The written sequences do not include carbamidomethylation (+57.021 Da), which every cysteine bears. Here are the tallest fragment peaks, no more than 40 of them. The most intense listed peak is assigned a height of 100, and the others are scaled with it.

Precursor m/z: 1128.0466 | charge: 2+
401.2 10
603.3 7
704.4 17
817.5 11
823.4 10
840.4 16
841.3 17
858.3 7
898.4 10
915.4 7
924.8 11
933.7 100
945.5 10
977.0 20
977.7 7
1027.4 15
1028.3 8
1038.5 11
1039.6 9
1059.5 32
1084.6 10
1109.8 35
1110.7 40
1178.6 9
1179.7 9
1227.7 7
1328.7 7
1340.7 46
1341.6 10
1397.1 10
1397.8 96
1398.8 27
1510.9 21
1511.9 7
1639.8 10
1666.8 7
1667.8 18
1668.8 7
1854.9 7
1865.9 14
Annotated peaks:
401.2  y3
603.3  y5
704.4  y6
817.5  y7
840.4  b8-H2O
841.3  b8-NH3
858.3  b8
898.4  b9-NH3
915.4  b9
924.8  y17-H2O^2
933.7  y17^2
945.5  y8
977.0  y18^2
1027.4  y19^2
1059.5  y9
1084.6  y20^2
1178.6  b12-H2O
1179.7  b12-NH3
1340.7  y12
1341.6  y12 M+1
1397.8  y13
1398.8  y13 M+1
1510.9  y14
1511.9  y14 M+1
1639.8  y15
1854.9  b18
1865.9  y17
Best match: SNTSPEELGPLANQLTSDYGR[Label:13C(6)]
Estimated probability: 99%
PTMs: a heavy SILAC label on R21; Formula: C88[13C]6H149N27O37; Monoisotopic mass: 2254.0809 Da; Error: -1.0 ppm; Intensity explained: 76%; Bonds covered: 14 of 20; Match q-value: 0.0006; Protein's organism: Mus musculus; Residues the ladder does not order: P5-E6, P10-A12, S17-D18, Y19-R21

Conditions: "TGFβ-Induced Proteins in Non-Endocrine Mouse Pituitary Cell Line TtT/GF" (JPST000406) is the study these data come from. Sample species: Mus musculus. Sample conditions: strain: TtT/GF; material: cultured cells; silac mix: vehicle (light) and SB431542 TGFβ receptor I inhibitor (heavy); fraction: fraction 2. The digest was prepared with trypsin. Note that the instrument was LTQ Orbitrap. Fragments were measured at unit resolution, so match them within 0.5 m/z.